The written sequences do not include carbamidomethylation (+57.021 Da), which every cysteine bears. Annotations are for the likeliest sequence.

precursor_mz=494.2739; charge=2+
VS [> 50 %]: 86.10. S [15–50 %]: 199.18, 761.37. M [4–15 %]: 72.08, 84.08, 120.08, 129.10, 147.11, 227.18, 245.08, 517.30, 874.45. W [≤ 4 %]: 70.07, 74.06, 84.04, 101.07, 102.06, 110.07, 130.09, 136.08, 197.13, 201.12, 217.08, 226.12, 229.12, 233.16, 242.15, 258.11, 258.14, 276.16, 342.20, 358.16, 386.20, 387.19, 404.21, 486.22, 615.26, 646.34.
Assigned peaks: 84.04 E-18 immonium, 84.08 K-17 immonium, 86.10 L/I immonium, 101.07 Q immonium, 102.06 E immonium, 129.10 y(1)-18, 130.09 y(1)-17, 147.11 y(1), 199.18 a(2), 201.12 LD-28 internal, 217.08 DE-28 internal, 227.18 b(2), 229.12 LD internal, 242.15 LQ internal, 245.08 DE internal, 258.11 QE internal, 258.14 y(2)-18, 276.16 y(2), 342.20 b(3), 358.16 LDE internal, 386.20 y(3)-18, 387.19 y(3)-17, 404.21 y(3), 486.22 DELQ internal, 517.30 y(4), 646.34 y(5), 761.37 y(6), 874.45 y(7)
ID: LLDELQEK
Assignment confidence: firm
Formula: C43H74N10O16
Precursor error: +4.9 ppm
Matched intensity: 88%
Bond coverage: 7 of 7
Residues whose order the peaks leave open: none

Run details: Experimental condition: organism: SEM1b microbial consortium (Ruminiclostridium thermocellum, Coprothermobacter proteolyticus, Methanothermobacter thermautotrophicus and others); material: cells from culture; medium: spruce cellulose medium; time: 23 h. Proteolytic enzyme: trypsin. The peptide ions were fragmented by HCD; the mass spectrometer was Q Exactive.